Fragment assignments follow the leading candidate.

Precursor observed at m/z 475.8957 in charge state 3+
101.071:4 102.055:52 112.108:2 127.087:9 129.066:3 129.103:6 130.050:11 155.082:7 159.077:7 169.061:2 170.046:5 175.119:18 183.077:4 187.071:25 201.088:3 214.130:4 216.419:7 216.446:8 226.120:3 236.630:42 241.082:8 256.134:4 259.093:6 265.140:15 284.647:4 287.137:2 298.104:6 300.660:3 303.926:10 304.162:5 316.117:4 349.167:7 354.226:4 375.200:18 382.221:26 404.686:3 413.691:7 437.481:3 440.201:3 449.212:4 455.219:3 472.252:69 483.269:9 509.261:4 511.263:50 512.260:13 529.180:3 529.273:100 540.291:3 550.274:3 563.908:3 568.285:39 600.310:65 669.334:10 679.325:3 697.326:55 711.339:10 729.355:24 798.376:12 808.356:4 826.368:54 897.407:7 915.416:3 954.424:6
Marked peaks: 101.07 is AG-CO internal, 102.06 is Imm-E, 127.09 is GP-CO internal, 129.07 is AG internal, 155.08 is GP internal, 159.08 is EG-CO internal, 169.06 is EG-H2O internal, 175.12 is y1, 183.08 is AE-H2O internal, 187.07 is EG internal, 201.09 is AE internal, 214.13 is b2, 226.12 is GPA internal, 236.63 is y4^2+, 241.08 is EE-H2O internal, 256.13 is b5^2+, 259.09 is EE internal, 265.14 is y5^2+, 284.65 is b6^2+, 287.14 is y2-NH3, 298.10 is EGE-H2O internal, 300.66 is y6^2+, 304.16 is y2, 316.12 is EGE internal, 349.17 is b7^2+, 354.23 is a4, 375.20 is y3, 382.22 is b4, 404.69 is b8-H2O^2+, 413.69 is b8^2+, 440.20 is b9-H2O^2+, 449.21 is b9^2+, 472.25 is y4, 483.27 is a5, 511.26 is b5, 529.27 is y5, 540.29 is a6, 550.27 is b6-H2O, 568.29 is b6, 600.31 is y6, 669.33 is a7, 697.33 is b7, 711.34 is y7-H2O, 729.36 is y7, 798.38 is a8, 808.36 is b8-H2O, 826.37 is b8, 897.41 is b9, 915.42 is y9, 954.42 is b10
Matches:
1. RGPAEGEEAGPAER - very high
Mods: none | Formula: C57H92N20O23 | Calculated monoisotopic mass: 1424.6644 Da | Share of listed intensity explained: 91% | Bonds covered: 11 of 13 | Source protein: Protein phosphatase 1 regulatory subunit 12C (Ppp1r12c, Q3UMT1) | Position in protein: 633-646 | Protein's organism: Mus musculus | Precursor neutral mass: 1424.665 Da | Residues whose order the peaks leave open: R1-G2, P3-A4

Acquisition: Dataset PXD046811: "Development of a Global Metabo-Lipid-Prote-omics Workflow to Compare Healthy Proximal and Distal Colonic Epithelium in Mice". The sample material stems from Mus musculus. Sample conditions: genotype: wild type; health: healthy. The proteins were cleaved with trypsin. Setup: Q Exactive HF-X, HCD.